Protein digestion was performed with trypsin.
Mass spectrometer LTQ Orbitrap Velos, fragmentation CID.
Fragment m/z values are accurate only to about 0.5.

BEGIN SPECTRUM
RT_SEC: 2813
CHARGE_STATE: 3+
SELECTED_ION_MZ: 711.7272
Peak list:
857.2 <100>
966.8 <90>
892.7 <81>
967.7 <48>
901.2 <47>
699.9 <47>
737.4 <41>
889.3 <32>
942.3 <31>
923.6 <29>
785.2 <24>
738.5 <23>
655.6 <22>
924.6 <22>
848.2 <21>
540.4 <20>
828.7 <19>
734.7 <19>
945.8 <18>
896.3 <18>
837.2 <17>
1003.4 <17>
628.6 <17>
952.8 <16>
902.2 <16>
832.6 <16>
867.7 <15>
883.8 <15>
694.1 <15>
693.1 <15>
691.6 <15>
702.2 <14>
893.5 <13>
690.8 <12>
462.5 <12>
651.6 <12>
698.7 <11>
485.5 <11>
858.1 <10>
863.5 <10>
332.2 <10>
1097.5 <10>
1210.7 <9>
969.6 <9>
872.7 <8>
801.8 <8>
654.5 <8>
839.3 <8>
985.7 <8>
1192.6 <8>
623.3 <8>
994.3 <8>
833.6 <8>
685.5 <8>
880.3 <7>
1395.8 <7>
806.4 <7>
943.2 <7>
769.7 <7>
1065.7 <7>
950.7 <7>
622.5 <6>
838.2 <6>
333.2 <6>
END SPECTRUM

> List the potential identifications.
KTLGPVAAPTEVHFVNDLPK
Estimated confidence: 99%

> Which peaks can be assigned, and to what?
- 685.5: y6
- 832.6: y7
- 969.6: y8
- 485.5: y8(2+)
- 1395.8: y12
- 698.7: y12(2+)
- 769.7: y14(2+)
- 867.7: y16(2+)
- 896.3: y17(2+)
- 952.8: y18(2+)
- 1003.4: y19(2+)
- 1065.7: b11
- 651.6: b13(2+)
- 889.3: b17(2+)
- 945.8: b18(2+)
- 833.6: y7 M+1

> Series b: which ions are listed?
b11, b13, b17 and b18.

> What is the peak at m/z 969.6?
m/z 969.6 is labelled y8, which refers to the last 8 residues (HFVNDLPK), charge 1+.

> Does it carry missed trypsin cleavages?
1: after K1.

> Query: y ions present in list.
y6, y7, y8, y12, y14, y16, y17, y18 and y19.